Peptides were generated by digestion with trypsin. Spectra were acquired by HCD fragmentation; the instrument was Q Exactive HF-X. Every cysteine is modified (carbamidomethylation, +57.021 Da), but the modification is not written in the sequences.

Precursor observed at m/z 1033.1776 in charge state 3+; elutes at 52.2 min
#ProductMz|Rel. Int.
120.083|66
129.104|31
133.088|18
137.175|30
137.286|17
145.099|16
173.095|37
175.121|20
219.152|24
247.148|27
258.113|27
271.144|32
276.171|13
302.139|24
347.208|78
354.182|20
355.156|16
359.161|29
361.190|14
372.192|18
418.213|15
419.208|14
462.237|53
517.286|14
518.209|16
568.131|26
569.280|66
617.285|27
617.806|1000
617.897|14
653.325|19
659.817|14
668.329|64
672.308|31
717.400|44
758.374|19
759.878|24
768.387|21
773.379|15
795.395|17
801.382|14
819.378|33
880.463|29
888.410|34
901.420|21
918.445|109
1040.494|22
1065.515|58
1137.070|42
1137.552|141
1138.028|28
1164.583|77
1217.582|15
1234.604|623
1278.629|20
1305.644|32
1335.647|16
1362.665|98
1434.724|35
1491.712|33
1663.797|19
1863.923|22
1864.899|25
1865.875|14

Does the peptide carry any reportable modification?
Nope.

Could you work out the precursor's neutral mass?
The calculation (m/z − 1.00728) × 3 returns 3096.511 Da.

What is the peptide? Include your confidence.
KNENGEFVFVNGVTAEGAPPCYVGVDATR
Confidence: 99%

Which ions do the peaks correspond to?
- 617.806: y11++
- 1234.604: y11+
- 1137.552: y10+
- 918.445: b8+
- 1362.665: y13+
- 347.208: y3+
- 1164.583: b10+
- 569.280: y10++
- 120.083: Imm-F
- 668.329: b12++
- 1065.515: b9+
- 462.237: y4+
- 717.400: y7+
- 173.095: int TA
- 1434.724: b13+
- 1491.712: y14+
- 819.378: b7+
- 1305.644: y12+
- 271.144: int VNG
- 672.308: b6+
- 880.463: y8+
- 359.161: int TAEG
- 617.285: int PPCYV
- 247.148: int FV
- 258.113: int AEG
- 219.152: int FV-CO
- 759.878: b14-NH3++
- 302.139: int TAE
- 1040.494: y9+
- 1863.923: b18+
- 768.387: b14++
- 901.420: b8-NH3+
- 175.121: y1+
- 354.182: b3-H2O+
- 1278.629: b11+
- 653.325: y12++
- 1663.797: y16+
- 372.192: b3+
- 795.395: b15-NH3++
- 1335.647: b12+
- 145.099: int TA-CO
- 1217.582: y11-NH3+
- 418.213: int FVNG
- 659.817: b12-NH3++
- 361.190: int FVN
- 276.171: y2+

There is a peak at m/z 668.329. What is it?
m/z 668.329, ion b12++, the first 12 residues (KNENGEFVFVNG), charge 2+.